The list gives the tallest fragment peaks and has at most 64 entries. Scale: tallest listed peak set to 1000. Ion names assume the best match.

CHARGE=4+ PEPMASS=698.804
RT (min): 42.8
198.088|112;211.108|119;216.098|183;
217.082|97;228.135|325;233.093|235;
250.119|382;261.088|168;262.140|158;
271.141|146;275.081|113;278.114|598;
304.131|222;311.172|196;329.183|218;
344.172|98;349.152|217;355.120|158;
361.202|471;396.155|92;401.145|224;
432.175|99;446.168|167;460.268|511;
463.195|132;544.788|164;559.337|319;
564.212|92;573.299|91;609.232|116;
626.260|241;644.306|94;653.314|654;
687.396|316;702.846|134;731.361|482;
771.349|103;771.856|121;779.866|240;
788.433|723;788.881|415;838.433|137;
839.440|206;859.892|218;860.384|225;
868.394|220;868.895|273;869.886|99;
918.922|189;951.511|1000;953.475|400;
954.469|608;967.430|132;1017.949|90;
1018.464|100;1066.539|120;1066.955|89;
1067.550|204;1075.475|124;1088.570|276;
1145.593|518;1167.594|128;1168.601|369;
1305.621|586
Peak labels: 951.51 (y7); 653.31 (y10^2+); 278.11 (int. NY); 1305.62 (y10); 1145.59 (y9); 460.27 (y3); 731.36 (y12^2+); 361.20 (y2); 250.12 (int. NY-CO); 228.14 (int. QV); 559.34 (y4); 687.40 (y5); 1088.57 (y8); 868.90 (y14^2+ M+1); 626.26 (b5); 779.87 (y13-NH3^2+); 868.39 (y14^2+); 859.89 (y14-NH3^2+); 329.18 (int. TQV); 349.15 (b3); 311.17 (int. TQV-H2O); 918.92 (y15^2+); 216.10 (int. TN); 446.17 (b4-NH3); 544.79 (y8^2+); 355.12 (int. C[+57.0215]GH); 271.14 (int. NGV); 702.85 (y11^2+); 463.20 (b4); 967.43 (y16-NH3^2+); 1075.48 (y18-NH3^2+); 609.23 (b5-NH3); 275.08 (int. C[+57.0215]N); 198.09 (int. TN-H2O); 432.18 (int. DTNT); 344.17 (y2-NH3); 217.08 (int. DT); 644.31 (y10-H2O^2+); 573.30 (y9^2+); 1017.95 (y17-NH3^2+)
Call: ANYNYDTNTC[+57.0215]NGVC[+57.0215]GHYTQVVWR (confident)
PTMs: carbamidomethylation on C10 and carbamidomethylation on C14
Chemical formula: C119H170N36O39S2
Theoretical neutral mass: 2791.1867 Da
Share of listed intensity explained: 67%
From protein: Pathogenesis-related protein 1 (PRB1, Q9ZNS4)
Measured neutral mass: 2791.187 Da
Order taken from the database: A1-Y3, D6-N8, C10-N11, Y17-T18, W22-R23

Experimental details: Sample conditions: organism: Arabidopsis thaliana; strain: Columbia; material: submerged culture medium; genotype: wild type; medium: B5 liquid medium with 1% sucrose; extract: Lys-C/trypsin digest. The digesting enzyme was trypsin. Tandem mass spectra were obtained on Q Exactive by means of HCD fragmentation.